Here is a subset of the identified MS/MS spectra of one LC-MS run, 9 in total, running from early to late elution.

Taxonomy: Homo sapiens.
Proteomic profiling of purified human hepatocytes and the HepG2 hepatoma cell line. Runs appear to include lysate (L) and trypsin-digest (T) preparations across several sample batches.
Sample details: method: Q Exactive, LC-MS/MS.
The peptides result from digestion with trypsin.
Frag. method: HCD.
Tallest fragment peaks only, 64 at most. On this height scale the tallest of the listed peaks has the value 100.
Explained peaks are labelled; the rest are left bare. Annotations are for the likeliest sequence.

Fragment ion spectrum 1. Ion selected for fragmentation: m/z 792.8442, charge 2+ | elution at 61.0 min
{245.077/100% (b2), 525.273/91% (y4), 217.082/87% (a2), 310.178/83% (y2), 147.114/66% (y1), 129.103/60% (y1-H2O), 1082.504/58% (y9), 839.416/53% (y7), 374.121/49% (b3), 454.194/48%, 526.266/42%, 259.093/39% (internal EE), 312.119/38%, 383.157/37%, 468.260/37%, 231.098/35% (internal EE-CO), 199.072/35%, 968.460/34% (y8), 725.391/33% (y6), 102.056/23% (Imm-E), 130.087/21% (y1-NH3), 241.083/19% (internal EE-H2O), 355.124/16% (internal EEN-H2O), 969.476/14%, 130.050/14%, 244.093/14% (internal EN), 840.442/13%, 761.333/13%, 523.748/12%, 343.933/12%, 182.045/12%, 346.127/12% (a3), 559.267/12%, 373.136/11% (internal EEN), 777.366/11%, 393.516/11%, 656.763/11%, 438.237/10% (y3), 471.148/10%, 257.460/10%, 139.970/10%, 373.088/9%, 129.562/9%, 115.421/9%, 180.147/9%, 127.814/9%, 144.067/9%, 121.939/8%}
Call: N(deam)EEENENSISQYK - confident, 98%
Monoisotopic mass: 1583.6587 Da

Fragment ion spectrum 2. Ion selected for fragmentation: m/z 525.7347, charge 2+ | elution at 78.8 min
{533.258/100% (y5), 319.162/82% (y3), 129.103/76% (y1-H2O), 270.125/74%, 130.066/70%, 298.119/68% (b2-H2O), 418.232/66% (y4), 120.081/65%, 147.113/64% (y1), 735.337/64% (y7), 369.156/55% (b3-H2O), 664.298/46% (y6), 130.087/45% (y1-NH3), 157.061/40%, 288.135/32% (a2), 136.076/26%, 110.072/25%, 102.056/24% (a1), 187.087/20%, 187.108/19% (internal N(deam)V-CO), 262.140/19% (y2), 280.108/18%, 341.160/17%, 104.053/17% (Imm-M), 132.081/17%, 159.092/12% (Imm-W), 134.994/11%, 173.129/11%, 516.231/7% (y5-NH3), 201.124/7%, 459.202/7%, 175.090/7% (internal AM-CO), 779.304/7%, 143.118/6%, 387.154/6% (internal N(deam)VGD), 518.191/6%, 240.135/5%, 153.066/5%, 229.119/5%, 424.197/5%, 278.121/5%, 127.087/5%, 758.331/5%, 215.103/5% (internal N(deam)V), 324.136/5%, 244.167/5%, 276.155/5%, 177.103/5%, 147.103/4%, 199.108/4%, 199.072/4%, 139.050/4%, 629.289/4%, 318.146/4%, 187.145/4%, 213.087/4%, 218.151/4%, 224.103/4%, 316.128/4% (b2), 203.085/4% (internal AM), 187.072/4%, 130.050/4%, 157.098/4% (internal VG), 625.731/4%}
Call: EWAMN(deam)VGDK - confident, 99%
Monoisotopic mass: 1049.4488 Da

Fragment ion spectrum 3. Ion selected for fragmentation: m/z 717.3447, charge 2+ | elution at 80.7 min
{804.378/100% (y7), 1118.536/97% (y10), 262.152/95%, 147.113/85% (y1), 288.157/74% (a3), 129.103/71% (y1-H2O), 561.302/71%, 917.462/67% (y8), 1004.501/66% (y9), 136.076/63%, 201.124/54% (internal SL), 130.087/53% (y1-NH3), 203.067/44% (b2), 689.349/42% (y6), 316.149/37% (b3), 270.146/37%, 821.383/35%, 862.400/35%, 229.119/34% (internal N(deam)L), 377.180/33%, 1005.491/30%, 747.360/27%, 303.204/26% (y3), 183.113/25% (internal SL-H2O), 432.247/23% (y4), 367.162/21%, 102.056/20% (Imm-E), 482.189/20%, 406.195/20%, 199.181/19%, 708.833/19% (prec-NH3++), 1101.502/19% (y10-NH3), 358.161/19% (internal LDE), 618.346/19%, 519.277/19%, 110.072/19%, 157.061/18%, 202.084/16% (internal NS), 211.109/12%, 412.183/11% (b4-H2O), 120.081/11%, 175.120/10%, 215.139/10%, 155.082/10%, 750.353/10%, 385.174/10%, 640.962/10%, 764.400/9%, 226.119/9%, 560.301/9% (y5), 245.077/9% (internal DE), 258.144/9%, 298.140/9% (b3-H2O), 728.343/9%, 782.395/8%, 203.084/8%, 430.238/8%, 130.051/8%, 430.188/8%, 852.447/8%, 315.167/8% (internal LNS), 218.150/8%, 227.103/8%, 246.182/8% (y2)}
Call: SN(deam)LNSLDEQEGVK - confident, 99%
Monoisotopic mass: 1432.6682 Da

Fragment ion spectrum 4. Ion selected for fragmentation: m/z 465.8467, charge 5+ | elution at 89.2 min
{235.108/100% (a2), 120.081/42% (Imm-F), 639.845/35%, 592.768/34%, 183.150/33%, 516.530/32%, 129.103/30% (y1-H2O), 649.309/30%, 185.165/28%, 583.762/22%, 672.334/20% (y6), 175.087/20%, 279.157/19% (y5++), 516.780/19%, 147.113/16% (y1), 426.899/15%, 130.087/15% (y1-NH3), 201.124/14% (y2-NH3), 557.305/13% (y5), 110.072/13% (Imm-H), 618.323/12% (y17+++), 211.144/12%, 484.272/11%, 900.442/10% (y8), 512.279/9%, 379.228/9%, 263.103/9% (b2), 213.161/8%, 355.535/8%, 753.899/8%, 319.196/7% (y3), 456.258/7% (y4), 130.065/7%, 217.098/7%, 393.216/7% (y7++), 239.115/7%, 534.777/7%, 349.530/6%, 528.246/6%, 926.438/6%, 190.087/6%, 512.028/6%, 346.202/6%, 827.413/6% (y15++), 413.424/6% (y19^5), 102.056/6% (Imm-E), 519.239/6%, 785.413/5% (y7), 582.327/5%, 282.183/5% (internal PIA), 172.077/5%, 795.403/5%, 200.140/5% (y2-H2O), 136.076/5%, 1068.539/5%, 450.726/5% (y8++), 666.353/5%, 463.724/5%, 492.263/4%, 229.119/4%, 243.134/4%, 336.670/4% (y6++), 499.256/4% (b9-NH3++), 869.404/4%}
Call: DFPIAKGERQSPVDIDTHTAK - confident, 99%
Monoisotopic mass: 2324.1761 Da

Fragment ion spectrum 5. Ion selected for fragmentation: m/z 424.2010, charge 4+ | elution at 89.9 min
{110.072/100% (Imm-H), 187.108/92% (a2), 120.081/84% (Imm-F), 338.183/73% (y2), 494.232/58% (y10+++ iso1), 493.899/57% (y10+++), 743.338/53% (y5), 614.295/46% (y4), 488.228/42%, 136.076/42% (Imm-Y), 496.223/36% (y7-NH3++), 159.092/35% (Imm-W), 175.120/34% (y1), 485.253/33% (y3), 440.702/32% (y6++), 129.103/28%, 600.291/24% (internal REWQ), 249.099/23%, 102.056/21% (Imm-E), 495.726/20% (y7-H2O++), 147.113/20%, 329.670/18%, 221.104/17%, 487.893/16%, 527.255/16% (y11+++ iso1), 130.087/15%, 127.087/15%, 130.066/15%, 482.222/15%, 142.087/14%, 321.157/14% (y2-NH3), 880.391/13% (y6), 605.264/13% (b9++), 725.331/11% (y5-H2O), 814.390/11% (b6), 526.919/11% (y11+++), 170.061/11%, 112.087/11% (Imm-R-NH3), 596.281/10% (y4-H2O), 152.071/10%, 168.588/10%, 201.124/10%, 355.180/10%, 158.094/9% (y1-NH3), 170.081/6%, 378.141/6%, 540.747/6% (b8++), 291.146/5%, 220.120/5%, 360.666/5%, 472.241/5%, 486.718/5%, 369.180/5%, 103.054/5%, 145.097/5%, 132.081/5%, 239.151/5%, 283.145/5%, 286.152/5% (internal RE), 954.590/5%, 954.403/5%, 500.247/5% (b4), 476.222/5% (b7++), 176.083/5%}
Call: DVREWQHEEFYR - confident, 99%
Monoisotopic mass: 1692.7645 Da

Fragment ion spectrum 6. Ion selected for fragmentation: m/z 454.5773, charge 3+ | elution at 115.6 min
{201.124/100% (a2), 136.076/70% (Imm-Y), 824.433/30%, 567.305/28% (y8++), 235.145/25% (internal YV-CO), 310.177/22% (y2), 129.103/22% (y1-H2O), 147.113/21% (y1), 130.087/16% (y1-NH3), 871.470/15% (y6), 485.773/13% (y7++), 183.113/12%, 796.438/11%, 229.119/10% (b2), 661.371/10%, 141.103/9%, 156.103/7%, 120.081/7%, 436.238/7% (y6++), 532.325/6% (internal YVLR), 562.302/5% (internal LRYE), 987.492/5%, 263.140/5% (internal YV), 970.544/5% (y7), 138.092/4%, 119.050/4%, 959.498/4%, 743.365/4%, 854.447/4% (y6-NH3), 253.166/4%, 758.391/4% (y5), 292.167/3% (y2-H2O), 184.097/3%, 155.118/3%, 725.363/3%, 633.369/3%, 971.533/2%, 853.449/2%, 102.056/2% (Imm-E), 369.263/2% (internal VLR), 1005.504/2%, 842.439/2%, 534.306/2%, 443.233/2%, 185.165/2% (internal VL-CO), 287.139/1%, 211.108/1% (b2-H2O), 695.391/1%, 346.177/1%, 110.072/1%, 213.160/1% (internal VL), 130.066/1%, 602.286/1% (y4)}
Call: DLYVLRYEYK - confident, 99%
Monoisotopic mass: 1360.7027 Da

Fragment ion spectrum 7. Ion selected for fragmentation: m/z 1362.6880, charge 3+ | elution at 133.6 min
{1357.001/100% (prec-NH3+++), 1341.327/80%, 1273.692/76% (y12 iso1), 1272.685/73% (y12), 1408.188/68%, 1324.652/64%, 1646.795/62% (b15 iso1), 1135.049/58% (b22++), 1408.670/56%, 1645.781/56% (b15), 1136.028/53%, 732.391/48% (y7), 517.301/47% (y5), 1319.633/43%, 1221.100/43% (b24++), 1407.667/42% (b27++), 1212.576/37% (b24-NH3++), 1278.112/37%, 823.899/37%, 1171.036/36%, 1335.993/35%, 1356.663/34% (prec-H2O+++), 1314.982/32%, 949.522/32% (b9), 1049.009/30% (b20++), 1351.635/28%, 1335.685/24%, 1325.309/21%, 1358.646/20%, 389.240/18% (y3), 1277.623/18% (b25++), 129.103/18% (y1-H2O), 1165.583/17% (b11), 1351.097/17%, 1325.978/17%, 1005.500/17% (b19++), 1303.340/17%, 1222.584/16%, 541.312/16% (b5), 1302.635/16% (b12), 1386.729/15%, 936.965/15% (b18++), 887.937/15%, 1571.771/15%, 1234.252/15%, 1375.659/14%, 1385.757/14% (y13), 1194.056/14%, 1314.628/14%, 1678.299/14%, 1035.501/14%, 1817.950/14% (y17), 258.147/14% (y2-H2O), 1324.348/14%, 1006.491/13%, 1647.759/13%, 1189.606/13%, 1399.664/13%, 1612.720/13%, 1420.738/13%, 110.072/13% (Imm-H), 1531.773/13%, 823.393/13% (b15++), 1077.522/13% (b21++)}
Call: DGRVISHAISEHVEDAGVHSGDATLM(ox)LPTQTISQGAIEK - probable, 90%
Monoisotopic mass: 4085.0124 Da

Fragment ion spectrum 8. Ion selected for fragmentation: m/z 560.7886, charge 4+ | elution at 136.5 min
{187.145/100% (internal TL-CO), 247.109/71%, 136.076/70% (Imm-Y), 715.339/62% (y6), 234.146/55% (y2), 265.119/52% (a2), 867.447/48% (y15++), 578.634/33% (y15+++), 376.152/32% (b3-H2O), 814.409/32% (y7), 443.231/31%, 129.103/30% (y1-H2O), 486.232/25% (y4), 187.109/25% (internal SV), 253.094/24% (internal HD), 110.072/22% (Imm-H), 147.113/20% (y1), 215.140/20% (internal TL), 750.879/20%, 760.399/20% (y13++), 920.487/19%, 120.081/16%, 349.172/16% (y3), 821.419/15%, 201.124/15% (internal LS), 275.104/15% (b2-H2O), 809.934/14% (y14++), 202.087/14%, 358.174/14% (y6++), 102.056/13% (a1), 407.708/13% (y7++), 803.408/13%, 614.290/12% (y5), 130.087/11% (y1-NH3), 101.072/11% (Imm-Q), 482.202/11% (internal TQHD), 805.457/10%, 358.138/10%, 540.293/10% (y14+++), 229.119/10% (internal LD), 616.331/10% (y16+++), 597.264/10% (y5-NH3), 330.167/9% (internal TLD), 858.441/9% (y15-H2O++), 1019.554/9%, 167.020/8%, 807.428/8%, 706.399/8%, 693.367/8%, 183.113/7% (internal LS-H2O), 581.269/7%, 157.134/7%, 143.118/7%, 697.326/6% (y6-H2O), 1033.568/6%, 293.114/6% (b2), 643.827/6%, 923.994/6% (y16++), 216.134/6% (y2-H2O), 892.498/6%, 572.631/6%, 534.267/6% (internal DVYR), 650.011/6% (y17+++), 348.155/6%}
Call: EYTLDVYRLSSVVTQHDSK - confident, 99%
Monoisotopic mass: 2239.1121 Da

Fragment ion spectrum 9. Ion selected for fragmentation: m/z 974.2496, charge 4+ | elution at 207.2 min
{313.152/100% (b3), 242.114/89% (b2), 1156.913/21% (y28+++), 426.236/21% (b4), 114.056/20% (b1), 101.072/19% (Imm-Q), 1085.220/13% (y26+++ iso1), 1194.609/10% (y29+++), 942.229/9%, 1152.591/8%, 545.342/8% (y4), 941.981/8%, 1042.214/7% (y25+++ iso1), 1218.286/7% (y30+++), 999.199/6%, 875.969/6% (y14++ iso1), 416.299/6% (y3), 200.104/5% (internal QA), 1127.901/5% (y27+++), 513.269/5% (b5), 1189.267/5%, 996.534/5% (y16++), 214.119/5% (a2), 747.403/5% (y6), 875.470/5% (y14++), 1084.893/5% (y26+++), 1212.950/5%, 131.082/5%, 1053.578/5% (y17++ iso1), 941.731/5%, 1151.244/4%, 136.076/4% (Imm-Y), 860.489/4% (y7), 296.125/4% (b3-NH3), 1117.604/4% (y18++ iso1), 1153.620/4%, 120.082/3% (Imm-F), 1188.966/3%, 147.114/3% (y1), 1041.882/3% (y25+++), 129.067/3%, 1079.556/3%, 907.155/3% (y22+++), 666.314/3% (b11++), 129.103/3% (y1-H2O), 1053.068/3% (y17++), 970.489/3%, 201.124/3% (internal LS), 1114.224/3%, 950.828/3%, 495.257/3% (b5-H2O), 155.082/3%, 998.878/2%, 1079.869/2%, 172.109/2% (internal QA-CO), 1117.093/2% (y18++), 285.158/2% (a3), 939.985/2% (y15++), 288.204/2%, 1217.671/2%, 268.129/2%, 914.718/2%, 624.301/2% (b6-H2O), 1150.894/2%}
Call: (ac)-AQALSEEEFQRMQAQLLELRTNNYQLSDELRK - confident, 99%
Monoisotopic mass: 3892.9378 Da